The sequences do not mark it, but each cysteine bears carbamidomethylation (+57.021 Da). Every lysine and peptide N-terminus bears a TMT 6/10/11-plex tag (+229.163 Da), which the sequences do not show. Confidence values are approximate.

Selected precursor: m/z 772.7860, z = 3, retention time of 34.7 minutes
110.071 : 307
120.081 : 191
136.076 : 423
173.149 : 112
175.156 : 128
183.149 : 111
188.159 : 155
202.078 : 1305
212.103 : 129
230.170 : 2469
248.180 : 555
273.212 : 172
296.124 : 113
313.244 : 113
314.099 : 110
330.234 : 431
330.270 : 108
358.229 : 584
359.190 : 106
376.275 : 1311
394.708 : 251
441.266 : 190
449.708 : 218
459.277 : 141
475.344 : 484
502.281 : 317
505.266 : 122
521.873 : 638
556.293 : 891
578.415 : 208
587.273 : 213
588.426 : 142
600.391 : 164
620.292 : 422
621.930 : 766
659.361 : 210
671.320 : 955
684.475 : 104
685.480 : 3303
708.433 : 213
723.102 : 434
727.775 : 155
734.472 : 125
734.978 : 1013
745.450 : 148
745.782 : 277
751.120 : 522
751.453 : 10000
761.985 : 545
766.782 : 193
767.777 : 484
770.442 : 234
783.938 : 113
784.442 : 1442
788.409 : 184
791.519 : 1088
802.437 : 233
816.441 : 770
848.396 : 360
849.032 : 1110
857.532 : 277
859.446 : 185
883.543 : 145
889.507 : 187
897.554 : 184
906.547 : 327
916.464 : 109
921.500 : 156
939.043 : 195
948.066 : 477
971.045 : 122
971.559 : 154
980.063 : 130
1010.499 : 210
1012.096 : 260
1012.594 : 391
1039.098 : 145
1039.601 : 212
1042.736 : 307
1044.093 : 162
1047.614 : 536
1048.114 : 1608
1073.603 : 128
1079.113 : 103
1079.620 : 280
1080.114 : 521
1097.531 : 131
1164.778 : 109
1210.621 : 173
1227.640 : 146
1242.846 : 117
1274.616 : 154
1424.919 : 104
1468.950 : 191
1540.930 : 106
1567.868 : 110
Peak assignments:
* 751.453 = precursor-CH4SO^3
* 685.480 = y4
* 230.170 = intact tag
* 376.275 = y1
* 849.032 = y11^2
* 791.519 = y10^2
* 734.978 = y9^2
* 671.320 = b4-CH4SO
* 556.293 = b3-CH4SO
* 816.441 = b10^2
* 621.930 = y7^2
* 521.873 = y5^2
* 358.229 = b1
* 475.344 = y2
* 948.066 = y13-CH4SO^2
* 330.234 = a1
* 620.292 = b3
* 848.396 = b5
* 906.547 = y12^2
* 1042.736 = y5
* 1010.499 = b7-CH4SO
* 578.415 = y6^2
* 766.782 = precursor-H2O^3
* 1468.950 = y9
* 441.266 = b2-CH4SO
* 1210.621 = b9-CH4SO
* 921.500 = b12^2
* 971.559 = y13-NH3^2
* 1274.616 = b9
* 588.426 = y3
* 1097.531 = b8-CH4SO
* 980.063 = y13^2
* 971.045 = b13^2
* 505.266 = b2
* 1242.846 = y7
* 1567.868 = b10-CH4SO
Peptide matches:
1. QM(ox)N(deam)DLPESLKPIVK (0.99)
Molecular formula: C95[13C]12H181N20[15N]3O30S; Calculated mass: 2315.3379 Da; Share of listed intensity explained: 64%; Backbone bonds with an ion: 12 of 13; Measured neutral mass: 2315.336 Da; Residues whose order the peaks leave open: P6-E7

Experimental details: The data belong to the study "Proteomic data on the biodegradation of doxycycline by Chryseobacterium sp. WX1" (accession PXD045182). Origin (species): Chryseobacterium sp. P567. Recorded for this sample: strain: WX1; material: cells; time: 24 h; medium: doxycycline degradation medium. Digest: trypsin. MS2 spectra: HCD, acquired on Orbitrap Exploris 480.